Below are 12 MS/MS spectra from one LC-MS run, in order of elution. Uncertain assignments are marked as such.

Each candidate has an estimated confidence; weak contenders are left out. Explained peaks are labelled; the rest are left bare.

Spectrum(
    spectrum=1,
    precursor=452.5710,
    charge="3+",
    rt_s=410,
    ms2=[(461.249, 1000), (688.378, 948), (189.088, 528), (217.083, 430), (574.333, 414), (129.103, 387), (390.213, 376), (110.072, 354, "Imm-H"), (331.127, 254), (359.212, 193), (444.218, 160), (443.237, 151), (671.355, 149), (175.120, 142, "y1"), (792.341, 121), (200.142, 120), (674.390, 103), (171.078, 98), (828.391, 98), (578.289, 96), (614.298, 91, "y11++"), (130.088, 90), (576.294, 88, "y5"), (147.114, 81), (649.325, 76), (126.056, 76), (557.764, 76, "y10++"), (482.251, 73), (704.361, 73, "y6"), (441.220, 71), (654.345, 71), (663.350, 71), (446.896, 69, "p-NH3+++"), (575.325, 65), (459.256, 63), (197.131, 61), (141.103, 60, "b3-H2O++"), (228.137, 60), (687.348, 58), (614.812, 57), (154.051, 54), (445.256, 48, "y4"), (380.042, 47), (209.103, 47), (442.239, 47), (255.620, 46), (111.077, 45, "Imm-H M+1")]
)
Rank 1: KIGTDHQMGNVR
Probability correct: 90%
Competing matches: -
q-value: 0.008
Residues the ladder does not order: G3-H6, G9-V11
Likely interfering peptide: SENLASQR (2+, m/z 452.73): b2 217.083, b3 331.127, y3 390.213, y4 461.249, y5 574.333, y6 688.378

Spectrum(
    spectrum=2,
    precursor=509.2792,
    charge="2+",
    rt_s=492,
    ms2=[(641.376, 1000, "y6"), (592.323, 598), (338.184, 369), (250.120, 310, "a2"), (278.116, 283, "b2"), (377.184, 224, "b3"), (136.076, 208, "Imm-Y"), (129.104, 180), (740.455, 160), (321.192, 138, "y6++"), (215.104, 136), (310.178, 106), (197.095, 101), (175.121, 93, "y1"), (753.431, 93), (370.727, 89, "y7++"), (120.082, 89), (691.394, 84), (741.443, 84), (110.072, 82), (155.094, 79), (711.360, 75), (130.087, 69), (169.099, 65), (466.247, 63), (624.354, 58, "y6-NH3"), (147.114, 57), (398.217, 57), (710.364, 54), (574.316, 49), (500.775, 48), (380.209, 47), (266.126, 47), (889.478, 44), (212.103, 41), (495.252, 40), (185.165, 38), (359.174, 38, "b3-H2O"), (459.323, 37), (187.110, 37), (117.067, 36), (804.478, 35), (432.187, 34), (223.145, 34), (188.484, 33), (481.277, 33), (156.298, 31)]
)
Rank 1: NYVPSGPKR
Probability correct: 40%
Competing matches: none of these (60%)

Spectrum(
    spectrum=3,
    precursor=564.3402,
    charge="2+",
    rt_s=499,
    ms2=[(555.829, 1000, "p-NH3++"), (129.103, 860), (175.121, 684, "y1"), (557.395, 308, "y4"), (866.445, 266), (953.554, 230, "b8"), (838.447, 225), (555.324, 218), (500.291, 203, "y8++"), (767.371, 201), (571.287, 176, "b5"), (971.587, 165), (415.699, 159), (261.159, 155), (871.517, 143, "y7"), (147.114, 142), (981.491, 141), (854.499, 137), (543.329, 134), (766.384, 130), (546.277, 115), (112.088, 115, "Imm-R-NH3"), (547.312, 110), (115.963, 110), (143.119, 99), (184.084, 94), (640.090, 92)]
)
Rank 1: KQAQDLLRR
Probability correct: 80%
Competing matches: none of these (20%)

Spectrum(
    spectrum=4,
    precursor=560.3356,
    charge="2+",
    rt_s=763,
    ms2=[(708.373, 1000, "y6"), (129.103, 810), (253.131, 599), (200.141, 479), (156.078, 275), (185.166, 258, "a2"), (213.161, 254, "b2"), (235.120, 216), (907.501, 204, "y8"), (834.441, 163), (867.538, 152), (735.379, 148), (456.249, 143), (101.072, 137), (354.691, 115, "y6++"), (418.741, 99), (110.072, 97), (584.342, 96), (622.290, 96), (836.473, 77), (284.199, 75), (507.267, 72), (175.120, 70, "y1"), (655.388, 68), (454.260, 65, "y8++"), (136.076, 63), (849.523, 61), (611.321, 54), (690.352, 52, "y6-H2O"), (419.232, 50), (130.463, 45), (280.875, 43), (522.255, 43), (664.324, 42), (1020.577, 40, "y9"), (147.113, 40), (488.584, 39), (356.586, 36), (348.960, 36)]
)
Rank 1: VLKAAVTDFR
Probability correct: 20%
Competing matches: VLAKAVTDFR (10%); none of these (70%)

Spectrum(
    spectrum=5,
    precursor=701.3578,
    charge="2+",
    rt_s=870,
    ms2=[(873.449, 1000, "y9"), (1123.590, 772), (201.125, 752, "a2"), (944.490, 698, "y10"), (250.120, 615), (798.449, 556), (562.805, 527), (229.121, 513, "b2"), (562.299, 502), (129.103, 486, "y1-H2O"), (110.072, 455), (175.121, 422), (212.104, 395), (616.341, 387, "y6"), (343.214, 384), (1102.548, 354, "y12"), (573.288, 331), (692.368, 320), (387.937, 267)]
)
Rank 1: DIAGTAGEAGNVAQK
Probability correct: 90%
Competing matches: -
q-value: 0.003
Residues the ladder does not order: D1-I2, G4-T5, G7-A9, G10-K15

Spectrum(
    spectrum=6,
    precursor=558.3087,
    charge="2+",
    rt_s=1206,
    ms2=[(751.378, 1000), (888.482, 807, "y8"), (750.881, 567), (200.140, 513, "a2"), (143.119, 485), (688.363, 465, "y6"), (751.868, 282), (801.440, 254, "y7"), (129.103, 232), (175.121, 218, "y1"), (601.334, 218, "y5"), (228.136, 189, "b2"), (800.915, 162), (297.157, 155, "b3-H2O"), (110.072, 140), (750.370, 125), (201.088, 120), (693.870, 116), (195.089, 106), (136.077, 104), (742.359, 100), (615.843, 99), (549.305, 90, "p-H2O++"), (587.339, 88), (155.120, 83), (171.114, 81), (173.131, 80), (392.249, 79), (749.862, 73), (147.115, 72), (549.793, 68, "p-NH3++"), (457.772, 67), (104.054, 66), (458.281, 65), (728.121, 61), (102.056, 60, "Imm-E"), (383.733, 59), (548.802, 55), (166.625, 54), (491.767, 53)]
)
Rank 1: NLSISPETVR
Probability correct: 95%
Competing matches: -
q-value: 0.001
Residues the ladder does not order: N1-L2, P6-V9

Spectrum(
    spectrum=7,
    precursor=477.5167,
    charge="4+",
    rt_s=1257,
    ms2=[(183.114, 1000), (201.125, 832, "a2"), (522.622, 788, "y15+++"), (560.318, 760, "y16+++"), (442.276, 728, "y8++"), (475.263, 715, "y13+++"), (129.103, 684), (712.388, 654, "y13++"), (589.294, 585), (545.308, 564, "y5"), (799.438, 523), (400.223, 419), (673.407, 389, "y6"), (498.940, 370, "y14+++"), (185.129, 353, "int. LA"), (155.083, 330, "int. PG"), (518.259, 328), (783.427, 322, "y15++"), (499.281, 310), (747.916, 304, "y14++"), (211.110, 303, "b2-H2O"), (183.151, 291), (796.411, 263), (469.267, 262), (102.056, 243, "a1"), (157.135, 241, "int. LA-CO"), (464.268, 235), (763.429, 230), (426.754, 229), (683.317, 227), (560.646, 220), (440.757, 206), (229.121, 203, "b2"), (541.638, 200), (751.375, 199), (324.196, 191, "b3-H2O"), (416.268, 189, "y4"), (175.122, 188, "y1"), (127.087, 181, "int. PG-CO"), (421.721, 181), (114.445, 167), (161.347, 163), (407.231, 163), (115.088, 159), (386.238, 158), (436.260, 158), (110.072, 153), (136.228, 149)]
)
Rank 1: EVLAAPGRDDPLKEVAAR
Probability correct: 98%
Competing matches: -
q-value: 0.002
Residues the ladder does not order: E1-V2, P6-D10, P11-L12, V15-A17

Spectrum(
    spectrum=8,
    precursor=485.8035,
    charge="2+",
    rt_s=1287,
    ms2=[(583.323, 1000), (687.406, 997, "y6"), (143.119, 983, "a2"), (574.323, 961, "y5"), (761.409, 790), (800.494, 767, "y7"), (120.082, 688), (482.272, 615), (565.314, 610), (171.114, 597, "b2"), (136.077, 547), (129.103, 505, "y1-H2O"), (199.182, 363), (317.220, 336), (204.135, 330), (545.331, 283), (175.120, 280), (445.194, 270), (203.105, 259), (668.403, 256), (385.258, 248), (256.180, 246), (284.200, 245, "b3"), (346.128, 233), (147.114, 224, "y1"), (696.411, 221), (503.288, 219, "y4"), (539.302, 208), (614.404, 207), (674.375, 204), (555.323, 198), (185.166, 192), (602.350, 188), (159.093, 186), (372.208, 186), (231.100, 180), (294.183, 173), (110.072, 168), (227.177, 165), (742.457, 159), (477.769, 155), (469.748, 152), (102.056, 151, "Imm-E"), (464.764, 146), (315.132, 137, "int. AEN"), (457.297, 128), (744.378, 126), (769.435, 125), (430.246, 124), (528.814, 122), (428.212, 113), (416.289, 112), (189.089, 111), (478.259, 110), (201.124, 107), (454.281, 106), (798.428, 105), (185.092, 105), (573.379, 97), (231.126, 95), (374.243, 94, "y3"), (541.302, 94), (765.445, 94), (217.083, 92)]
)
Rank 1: AVILAENLK
Probability correct: 95%
Competing matches: -
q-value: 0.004
Residues the ladder does not order: A1-V2, N7-L8
Likely interfering peptide: RVPETLSEEVIGK (3+, m/z 486.27): y2 204.135, b2 256.180, y3 317.220, y4 416.289, y5 545.331, b5 583.323, y6 674.375, b6 696.411, y7 761.409

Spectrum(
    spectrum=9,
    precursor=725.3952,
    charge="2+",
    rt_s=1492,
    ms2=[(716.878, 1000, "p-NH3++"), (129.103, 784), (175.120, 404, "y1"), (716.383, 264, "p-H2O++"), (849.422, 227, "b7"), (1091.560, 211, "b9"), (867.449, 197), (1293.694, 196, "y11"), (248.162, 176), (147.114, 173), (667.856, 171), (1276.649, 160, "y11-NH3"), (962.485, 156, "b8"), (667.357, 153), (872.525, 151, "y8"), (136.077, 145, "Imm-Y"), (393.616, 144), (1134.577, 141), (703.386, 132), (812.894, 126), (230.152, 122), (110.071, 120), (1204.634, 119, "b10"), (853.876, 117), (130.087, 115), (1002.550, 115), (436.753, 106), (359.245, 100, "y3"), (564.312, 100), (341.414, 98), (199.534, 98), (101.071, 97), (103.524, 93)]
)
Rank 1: REYEATVLELAR
Probability correct: 95%
Competing matches: -
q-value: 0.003
Residues the ladder does not order: E2-E4, A5-V7

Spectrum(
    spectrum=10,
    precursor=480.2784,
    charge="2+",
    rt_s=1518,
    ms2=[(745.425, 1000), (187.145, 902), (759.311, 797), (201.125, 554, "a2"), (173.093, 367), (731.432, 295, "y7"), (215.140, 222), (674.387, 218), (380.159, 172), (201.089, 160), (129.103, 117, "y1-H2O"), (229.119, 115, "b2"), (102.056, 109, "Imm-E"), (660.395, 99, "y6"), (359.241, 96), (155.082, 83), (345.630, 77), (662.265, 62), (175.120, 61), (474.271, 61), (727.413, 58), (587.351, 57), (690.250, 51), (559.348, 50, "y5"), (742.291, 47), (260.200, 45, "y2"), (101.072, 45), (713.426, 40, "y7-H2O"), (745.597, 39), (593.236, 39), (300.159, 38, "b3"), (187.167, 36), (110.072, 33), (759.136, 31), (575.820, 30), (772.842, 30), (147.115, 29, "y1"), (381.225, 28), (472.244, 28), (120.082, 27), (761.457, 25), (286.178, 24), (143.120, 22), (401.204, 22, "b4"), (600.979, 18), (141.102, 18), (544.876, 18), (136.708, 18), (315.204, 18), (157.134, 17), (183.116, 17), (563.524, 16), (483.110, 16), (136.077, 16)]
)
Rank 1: DIATGLELK
Probability correct: 70%
Competing matches: none of these (30%)

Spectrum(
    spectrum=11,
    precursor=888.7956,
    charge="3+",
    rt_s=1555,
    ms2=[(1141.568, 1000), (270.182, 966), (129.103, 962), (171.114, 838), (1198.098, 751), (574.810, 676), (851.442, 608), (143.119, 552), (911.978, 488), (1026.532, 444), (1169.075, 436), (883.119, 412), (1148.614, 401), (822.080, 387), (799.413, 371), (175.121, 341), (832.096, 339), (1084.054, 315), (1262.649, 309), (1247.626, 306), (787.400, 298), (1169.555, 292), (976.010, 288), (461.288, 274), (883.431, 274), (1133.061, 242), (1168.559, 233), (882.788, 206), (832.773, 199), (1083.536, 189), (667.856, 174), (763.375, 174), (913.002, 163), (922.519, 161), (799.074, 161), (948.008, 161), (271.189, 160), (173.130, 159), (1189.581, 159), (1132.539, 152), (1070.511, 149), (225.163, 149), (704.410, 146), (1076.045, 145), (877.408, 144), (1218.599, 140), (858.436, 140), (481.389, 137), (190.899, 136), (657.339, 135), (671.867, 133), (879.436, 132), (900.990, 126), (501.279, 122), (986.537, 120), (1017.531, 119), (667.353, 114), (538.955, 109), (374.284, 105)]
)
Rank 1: unidentified

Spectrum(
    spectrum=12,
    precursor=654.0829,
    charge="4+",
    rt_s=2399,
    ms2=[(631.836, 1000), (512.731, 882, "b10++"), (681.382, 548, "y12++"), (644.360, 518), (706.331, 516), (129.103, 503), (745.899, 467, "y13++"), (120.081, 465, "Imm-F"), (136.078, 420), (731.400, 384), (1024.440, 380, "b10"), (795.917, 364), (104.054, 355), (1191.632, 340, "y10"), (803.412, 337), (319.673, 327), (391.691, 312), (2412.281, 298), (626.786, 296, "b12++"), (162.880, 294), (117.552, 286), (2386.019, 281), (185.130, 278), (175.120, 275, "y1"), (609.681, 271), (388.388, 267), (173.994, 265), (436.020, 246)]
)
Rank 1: DHRTGVDAGDVEAVLDGDLDKFIR
Probability correct: 60%
Competing matches: none of these (40%)

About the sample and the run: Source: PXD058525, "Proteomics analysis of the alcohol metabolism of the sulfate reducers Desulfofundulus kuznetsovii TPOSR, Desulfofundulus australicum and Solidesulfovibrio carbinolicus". Conditions of this sample: material: cells; genotype: wild type; treatment: electron donor: ethanol; dose: 20 mM; medium: sulfate basal medium with cobalt and vitamin B12; time: mid-exponential phase. enzyme=trypsin. Run on Orbitrap Exploris 480, fragmented with HCD.